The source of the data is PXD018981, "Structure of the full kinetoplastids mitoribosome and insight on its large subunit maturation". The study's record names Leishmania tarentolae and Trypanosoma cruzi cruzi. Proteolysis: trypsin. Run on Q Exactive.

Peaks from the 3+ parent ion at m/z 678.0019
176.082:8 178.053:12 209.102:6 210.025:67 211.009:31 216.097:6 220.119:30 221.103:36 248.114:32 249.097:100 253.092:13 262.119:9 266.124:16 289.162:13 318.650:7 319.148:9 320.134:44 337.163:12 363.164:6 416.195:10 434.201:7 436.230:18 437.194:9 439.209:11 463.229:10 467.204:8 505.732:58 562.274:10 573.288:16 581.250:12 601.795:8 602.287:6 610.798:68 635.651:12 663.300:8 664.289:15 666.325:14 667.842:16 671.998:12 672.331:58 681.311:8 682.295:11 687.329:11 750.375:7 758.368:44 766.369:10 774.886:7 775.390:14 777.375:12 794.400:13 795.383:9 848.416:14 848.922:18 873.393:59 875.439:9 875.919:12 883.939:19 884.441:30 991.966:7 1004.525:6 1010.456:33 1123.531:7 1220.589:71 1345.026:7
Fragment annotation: y3 +GGR at 289.162 | y4 +F at 436.230 | y5 +H at 573.288 | y6 +N at 687.329 | y7 +A at 758.368 | y8 +D at 873.393 | y9 +H at 1010.456 | y9 2+ at 505.732 | y10 +L at 1123.531 | y10 2+ at 562.274 | y11 +P at 1220.589 | y11 2+ at 610.798 | y14 2+ +NTL at 774.886 | y15 2+ +F at 848.416 | y16 2+ +A at 883.939 | b2 +QH at 266.124 | b3 +A at 337.163 | y11-H2O 2+ at 601.795 | y11-NH3 2+ at 602.287 | y14-NH3 2+ at 766.369 | b2-H2O at 248.114 | b2-NH3 at 249.097 | b3-H2O at 319.148 | b3-NH3 at 320.134 | b4-NH3 at 467.204 | b5-NH3 at 581.250 | b6-H2O at 681.311 | b6-NH3 at 682.295 | b7-H2O at 794.400 | b7-NH3 at 795.383 | b9-H2O at 1004.525 | precursor-H2O 3+ at 671.998 | precursor-NH3 3+ at 672.331 | internal-HA at 209.102 | internal-NT at 216.097 | internal-HD at 253.092 | internal-FN at 262.119 | internal-FNT at 363.164 | internal-AFNT at 434.201 | internal-PLHD at 463.229 | y15 2+ 13C at 848.922 | y16 2+ 13C at 884.441
Proposed peptides:
  QHAFNTLPLHDANHFGGR (confidence 99%)
Mods: none; Calculated mass: 2030.9823 Da; Precursor mass error: +0.8 ppm; Backbone bonds with an ion: 12 of 17; Observed mass: 2030.984 Da; Stretches of unproven order: Q1-H2, N5-L7, G16-R18